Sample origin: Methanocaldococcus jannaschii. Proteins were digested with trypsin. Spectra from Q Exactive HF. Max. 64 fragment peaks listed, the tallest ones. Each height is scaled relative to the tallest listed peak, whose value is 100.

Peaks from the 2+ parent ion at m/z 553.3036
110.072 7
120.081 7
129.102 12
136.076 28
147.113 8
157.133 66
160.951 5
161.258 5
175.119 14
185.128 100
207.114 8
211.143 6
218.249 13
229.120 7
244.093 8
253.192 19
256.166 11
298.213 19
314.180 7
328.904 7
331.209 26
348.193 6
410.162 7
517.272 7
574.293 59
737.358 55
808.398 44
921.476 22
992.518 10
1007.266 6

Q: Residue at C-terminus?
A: It is arginine (R).

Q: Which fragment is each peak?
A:
ion	m/z
y1 +R	175.119
y3 +VG	331.209
y5 +GE	517.272
y6 +G	574.293
y7 +Y	737.358
y8 +A	808.398
y9 +L	921.476
y10 +A	992.518
b2 +IA	185.128
b3 +L	298.213
y3-17	314.180
a2	157.133
int EV	229.120
int GGE	244.093
int ALA	256.166
int LAY	348.193
imm Y	136.076

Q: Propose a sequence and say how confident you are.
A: IALAYGGEVGR (confident)